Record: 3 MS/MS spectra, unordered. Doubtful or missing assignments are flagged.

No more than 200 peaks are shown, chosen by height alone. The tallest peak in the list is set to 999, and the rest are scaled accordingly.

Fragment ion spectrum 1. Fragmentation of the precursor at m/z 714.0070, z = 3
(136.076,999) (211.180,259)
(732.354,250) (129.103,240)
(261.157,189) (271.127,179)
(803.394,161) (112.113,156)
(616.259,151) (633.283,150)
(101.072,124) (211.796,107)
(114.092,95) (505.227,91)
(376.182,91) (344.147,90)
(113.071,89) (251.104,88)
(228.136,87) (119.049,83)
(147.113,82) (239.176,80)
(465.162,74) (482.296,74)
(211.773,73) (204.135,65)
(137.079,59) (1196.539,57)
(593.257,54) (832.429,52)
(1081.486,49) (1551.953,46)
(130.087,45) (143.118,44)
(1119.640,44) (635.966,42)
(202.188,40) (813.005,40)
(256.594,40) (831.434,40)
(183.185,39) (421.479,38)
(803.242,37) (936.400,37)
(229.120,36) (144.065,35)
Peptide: (+26.02)-VLKDEGYIDDYAVQEDGGK (highly likely, 85%) / none of these (less likely, 15%)
Modified residues: an acetaldehyde adduct on the N-terminus
Monoisotopic mass: 2139.0008 Da
Explained intensity: 70%
Protein match: Small ribosomal subunit protein uS8 (rpsH, Q0K633)
Protein positions: 39-57
Residues whose order the peaks leave open: V1-L2, K3-D4, E5-Y7, I8-D9, D10-Y11
Fragment annotation:
ion	m/z
immonium Q	101.072
y1-18	129.103
y1-17	130.087
immonium Y	136.076
immonium Y iso1	137.079
y1	147.113
y2	204.135
a2	211.180
internal VQ	228.136
internal ID	229.120
b2	239.176
y3	261.157
internal IDD	344.147
y4	376.182
internal DEGY	465.162
b4	482.296
y5	505.227
y6-17	616.259
y6	633.283
y7	732.354
y8	803.394
b7	831.434
y10	1081.486

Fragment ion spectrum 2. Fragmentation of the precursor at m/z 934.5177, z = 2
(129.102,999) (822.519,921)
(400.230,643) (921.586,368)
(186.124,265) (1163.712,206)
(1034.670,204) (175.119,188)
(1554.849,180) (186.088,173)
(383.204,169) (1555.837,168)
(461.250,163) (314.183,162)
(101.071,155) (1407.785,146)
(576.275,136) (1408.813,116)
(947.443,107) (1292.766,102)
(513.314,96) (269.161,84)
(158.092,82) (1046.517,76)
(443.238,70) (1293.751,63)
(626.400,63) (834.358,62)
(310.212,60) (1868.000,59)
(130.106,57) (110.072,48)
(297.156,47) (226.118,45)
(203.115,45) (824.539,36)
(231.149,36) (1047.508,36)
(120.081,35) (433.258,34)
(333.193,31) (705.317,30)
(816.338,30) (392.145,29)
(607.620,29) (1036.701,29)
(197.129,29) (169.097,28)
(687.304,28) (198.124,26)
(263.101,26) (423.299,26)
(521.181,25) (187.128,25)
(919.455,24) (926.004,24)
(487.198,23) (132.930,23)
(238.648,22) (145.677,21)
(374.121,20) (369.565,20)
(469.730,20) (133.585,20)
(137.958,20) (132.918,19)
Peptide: (+57.02)-AGKFDEEIVPVLIPQR (more likely than not, 75%) / none of these (less likely, 25%)
Fragment annotation:
ion	m/z
a1	101.071
immonium F	120.081
a2	158.092
y1	175.119
b2	186.088
internal GK	186.124
internal GK iso1	187.128
internal VP	197.129
internal PQ-28	198.124
internal PQ	226.118
internal FD	263.101
b3-17	297.156
internal IVP	310.212
b3	314.183
internal GKF	333.193
internal DEE	374.121
y3-17	383.204
internal FDE	392.145
y3	400.230
internal PVLI	423.299
a4	433.258
b4-18	443.238
b4	461.250
y4	513.314
b5	576.275
y5	626.400
b6-18	687.304
b6	705.317
y7	822.519
b7	834.358
a8	919.455
y8	921.586
precursor-17(2+)	926.004
b8	947.443
y9	1034.670
b9	1046.517
y10	1163.712
y11	1292.766
y12	1407.785
y13	1554.849

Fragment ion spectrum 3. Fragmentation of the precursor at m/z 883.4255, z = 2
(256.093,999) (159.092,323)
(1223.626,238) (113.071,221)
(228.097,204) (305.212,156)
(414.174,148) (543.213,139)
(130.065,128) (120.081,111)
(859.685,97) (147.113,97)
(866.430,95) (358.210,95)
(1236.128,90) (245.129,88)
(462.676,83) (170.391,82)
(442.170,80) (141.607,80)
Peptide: (+26.02)-NDWTPFLLTGDEFGK (about even, 40%) / none of these (about even, 60%)
Fragment annotation:
ion	m/z
a1	113.071
immonium F	120.081
y1	147.113
immonium W	159.092
a2	228.097
internal PF	245.129
b2	256.093
internal PFL	358.210
a3	414.174
b3	442.170
b4	543.213
y8	866.430
y11	1223.626

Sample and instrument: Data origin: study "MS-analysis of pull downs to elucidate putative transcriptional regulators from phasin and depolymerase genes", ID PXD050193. Sample from Cupriavidus necator H16. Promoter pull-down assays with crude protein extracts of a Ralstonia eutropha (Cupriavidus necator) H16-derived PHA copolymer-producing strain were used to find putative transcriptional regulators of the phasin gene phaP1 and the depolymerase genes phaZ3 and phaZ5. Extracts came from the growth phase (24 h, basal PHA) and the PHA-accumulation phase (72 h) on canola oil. The digesting enzyme was trypsin. Recorded on Q Exactive HF. The software merged each recognised isotope cluster into one peak at charge 1.